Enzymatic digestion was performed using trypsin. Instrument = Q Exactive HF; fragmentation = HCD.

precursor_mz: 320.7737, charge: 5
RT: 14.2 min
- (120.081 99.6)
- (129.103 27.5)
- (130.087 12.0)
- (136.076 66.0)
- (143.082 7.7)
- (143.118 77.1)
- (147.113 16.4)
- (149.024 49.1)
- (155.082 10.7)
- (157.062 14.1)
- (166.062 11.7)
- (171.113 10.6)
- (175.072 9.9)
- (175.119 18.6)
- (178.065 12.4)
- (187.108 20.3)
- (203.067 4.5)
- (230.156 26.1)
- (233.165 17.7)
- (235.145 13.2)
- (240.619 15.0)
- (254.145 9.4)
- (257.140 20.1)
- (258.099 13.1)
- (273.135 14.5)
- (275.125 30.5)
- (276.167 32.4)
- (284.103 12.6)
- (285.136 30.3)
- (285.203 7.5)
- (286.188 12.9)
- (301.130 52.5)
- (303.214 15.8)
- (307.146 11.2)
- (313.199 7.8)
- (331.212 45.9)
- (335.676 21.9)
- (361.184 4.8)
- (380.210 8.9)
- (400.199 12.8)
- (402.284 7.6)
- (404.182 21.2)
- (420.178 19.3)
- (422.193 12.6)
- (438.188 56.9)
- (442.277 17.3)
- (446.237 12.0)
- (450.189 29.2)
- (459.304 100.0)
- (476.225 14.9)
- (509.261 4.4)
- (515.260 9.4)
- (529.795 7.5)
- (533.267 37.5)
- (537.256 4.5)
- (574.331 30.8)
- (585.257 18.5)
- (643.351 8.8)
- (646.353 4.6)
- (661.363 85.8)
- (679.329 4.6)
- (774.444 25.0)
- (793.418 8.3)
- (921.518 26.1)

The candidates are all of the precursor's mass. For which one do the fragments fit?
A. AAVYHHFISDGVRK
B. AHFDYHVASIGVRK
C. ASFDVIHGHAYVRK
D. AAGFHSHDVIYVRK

A
Ion types: b and y; matched: 12 for A, 6 for B, 4 for C and 6 for D.

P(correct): 99%
Peak labels: 147.11 (y1), 303.21 (y2), 402.28 (y3), 459.30 (y4), 230.16 (y4²⁺), 574.33 (y5), 661.36 (y6), 774.44 (y7), 921.52 (y8), 529.80 (y9²⁺), 143.08 (b2), 679.33 (b6), 129.10 (y1-H2O), 130.09 (y1-NH3), 285.20 (y2-H2O), 286.19 (y2-NH3), 442.28 (y4-NH3), 643.35 (y6-H2O), 313.20 (int GVR), 400.20 (int VYH), 422.19 (int HHF), 438.19 (int YHH), 537.26 (int VYHH), 585.26 (int YHHF), 120.08 (F immonium), 136.08 (Y immonium)